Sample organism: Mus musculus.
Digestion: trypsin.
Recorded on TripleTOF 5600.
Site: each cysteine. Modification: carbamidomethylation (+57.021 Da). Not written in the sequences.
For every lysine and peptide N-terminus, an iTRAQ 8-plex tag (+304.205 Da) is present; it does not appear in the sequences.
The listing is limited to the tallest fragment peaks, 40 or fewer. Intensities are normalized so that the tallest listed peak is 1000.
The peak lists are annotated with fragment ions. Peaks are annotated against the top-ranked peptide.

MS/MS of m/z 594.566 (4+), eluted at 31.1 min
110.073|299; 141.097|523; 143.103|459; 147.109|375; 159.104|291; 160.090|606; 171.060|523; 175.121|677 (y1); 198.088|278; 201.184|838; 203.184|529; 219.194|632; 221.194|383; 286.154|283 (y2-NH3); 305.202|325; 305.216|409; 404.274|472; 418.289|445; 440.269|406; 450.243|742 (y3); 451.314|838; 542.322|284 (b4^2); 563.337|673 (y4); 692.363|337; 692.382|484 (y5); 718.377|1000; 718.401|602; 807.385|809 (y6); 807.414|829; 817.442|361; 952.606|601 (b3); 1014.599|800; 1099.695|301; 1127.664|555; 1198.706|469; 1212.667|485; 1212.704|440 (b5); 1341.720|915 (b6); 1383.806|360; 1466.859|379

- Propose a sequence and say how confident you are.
  KSQMEEVQDELFQR (99%)

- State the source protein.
  Epidermal growth factor receptor kinase substrate 8 (Eps8, Q08509), residues 683 to 696.

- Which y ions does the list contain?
  y1, y3, y4, y5 and y6.

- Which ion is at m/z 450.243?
  m/z: 450.243 | Ion: y3 | Description: the last 3 residues (FQR), charge 1+

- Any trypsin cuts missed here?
  1, namely after K1.